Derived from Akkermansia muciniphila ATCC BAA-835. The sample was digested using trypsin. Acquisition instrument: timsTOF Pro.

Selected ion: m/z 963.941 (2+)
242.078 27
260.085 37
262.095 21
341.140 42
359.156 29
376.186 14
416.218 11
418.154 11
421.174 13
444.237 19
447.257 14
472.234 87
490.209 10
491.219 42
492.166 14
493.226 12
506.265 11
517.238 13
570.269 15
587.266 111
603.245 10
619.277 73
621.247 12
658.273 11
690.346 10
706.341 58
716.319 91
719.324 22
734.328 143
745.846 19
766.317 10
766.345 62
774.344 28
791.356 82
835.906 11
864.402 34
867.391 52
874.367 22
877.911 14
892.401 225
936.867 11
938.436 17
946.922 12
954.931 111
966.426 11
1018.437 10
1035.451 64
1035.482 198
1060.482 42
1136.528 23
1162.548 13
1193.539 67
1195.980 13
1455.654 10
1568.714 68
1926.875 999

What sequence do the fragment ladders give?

From precursor m/z 963.941 and charge 2+, the neutral mass comes to 1925.867 Da.

The y-ion series, read from the C-terminus, with a start of 19.018 (water plus a proton):
y? 491.219: +472.201 = an open gap
y? 619.277: +128.058 = Q
y? 766.345: +147.068 = F
y? 867.391: +101.046 = T
y? 938.436: +71.045 = A
y? 1035.482: +97.046 = P
y? 1136.528: +101.046 = T
y? 1193.539: +57.011 = G
y? 1455.654: +262.115 = a gap that could be D + F, or V + Y
Between the last y ion and the whole peptide (MH+): 471.22 = an open gap

b ions in order from the N-terminus, measured from a proton (1.007):
b? 260.085: +259.078 = an open gap
b? 359.156: +99.071 = V
b? 472.234: +113.078 = L/I
b? 587.266: +115.032 = D
b? 734.328: +147.062 = F
b? 791.356: +57.028 = G
b? 892.401: +101.045 = T
b? 1060.482: +168.081 = a gap that could be A + P

These steps get as far as <gap 259.078>VLDFGTPATFQ<gap 472.201>, leaving the gaps open. Each L may be isoleucine.

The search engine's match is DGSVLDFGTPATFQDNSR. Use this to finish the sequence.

259.078 = DGS (calculated 259.080)
472.201 = DNSR (calculated 472.203)
Peptide mass: 1925.876 Da (calculated).

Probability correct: 99%
Matched peaks:
242.08: b3-18
260.09: b3
341.14: b4-18
359.16: b4
376.19: int(LDF)
472.23: b5
491.22: y4
587.27: b6
619.28: y5
706.34: a7
716.32: b7-18
719.32: y13-18(2+)
734.33: b7
766.35: y6
791.36: b8
864.40: a9
867.39: y7
877.91: y16(2+)
892.40: b9
938.44: y8
954.93: precursor-18(2+)
1035.48: y9
1060.48: b11
1136.53: y10
1193.54: y11
1455.65: y13
1568.71: y14
1926.88: precursor